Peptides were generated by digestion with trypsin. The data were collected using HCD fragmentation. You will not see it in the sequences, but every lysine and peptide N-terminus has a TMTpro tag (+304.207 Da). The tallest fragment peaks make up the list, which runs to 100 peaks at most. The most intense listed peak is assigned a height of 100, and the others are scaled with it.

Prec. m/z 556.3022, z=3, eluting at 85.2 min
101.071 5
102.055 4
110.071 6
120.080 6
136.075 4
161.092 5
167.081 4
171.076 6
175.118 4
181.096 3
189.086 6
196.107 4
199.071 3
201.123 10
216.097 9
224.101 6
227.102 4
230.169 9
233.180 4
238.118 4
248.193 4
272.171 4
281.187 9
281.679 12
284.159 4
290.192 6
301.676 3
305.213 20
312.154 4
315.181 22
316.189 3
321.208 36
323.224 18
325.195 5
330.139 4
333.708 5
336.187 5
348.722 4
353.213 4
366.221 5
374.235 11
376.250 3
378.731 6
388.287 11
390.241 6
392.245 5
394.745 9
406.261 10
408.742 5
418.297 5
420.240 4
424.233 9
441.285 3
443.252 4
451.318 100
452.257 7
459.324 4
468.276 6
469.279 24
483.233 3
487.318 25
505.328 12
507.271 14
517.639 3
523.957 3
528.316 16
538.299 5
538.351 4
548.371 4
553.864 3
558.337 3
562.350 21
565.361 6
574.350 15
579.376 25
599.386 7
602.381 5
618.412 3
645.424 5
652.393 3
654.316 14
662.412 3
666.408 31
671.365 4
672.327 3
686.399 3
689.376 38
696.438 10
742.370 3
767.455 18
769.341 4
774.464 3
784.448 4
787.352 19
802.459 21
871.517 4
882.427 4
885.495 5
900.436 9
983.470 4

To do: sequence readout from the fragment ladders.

With m/z 556.3022 and charge 3+, the precursor has a neutral mass of 1665.885 Da.

y series from the C-terminal end, starting value H2O + H+ (19.018):
y1 451.318: +432.300 = K(+304.21)
y2 579.376: +128.058 = Q
y3 666.408: +87.032 = S
y4 767.455: +101.047 = T
End of the y ladder to MH+: 899.44 = a stretch of undetermined residues

b series from the N-terminal end, starting value H+ (1.007):
b1 392.245: +391.238 = S with the terminal +304.21
b2 505.328: +113.083 = L/I
b3 672.327: +166.999 = S(+79.97)
b4 787.352: +115.025 = D
b5 900.436: +113.084 = L/I

The matching sequence is SLS[Phospho]DLTSQK, which has a calculated mass of 1665.884 Da. These steps cannot tell L from I.

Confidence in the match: 90%
Close rivals: S[Phospho]LSDLTSQK [10%]
Fragment assignments under the best match: y1 451.318; b4-H3PO4 689.376; y3 666.408; y2 579.376; b2-H2O 487.318; b5-H3PO4 802.459; y2-NH3 562.350; intact tag 305.213; b4 787.352; y4 767.455; b3-H3PO4 574.350; b3-H2O 654.316; y2-NH3++ 281.679; b2 505.328; internal-SQ 216.097; b5 900.436; y2++ 290.192; internal-TS 189.086; internal-TS-H2O 171.076; y3-NH3++ 325.195; b1 392.245; internal-TS-CO 161.092; y3++ 333.708; immonium Q 101.071; b5-H2O 882.427; b4-H2O 769.341; b6-H2O 983.470; b3 672.327